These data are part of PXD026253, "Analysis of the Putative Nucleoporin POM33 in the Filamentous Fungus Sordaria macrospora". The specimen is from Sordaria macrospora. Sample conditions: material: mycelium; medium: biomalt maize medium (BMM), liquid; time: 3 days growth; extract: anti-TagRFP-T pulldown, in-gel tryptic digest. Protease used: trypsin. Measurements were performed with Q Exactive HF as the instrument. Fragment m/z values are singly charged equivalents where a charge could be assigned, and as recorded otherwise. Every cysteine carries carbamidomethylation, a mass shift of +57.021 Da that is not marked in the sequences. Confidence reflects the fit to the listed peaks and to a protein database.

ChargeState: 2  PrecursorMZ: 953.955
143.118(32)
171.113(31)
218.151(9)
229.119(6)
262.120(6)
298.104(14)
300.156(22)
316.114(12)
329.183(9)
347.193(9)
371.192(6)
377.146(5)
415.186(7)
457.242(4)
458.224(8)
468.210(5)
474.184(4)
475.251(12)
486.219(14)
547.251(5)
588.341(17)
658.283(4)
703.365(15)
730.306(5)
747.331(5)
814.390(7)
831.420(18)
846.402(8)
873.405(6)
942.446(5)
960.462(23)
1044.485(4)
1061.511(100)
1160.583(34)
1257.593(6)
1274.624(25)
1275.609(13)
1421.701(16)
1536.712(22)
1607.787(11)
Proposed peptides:
1) AVEADFNVTEQDLQEAK | near certain, 99%
PTMs: none
Share of listed intensity explained: 93%
Bond coverage: 14 of 16
Protein: Uncharacterized protein (SMACR_05693, A0A8S8ZV98)
Taxon: Sordaria macrospora
Neutral mass: 1905.895 Da
Order taken from the database: A1-V2, A16-K17
Fragment ions:
143.118(32) = a2
171.113(31) = b2
218.151(9) = y2
229.119(6) = int VE
262.120(6) = int FN
298.104(14) = int EAD-H2O
300.156(22) = b3
316.114(12) = int EAD
329.183(9) = y3-H2O
347.193(9) = y3
371.192(6) = b4
377.146(5) = int DFN
415.186(7) = int VEAD
457.242(4) = y4-H2O
458.224(8) = y4-NH3
468.210(5) = b5-H2O
474.184(4) = int TEQD
475.251(12) = y4
486.219(14) = b5
547.251(5) = none
588.341(17) = y5
658.283(4) = none
703.365(15) = y6
730.306(5) = b7-NH3
747.331(5) = b7
814.390(7) = y7-NH3
831.420(18) = y7
846.402(8) = b8
873.405(6) = none
942.446(5) = y8-H2O
960.462(23) = y8
1044.485(4) = y9-NH3
1061.511(100) = y9
1160.583(34) = y10
1257.593(6) = y11-NH3
1274.624(25) = y11
1275.609(13) = none
1421.701(16) = y12
1536.712(22) = y13
1607.787(11) = none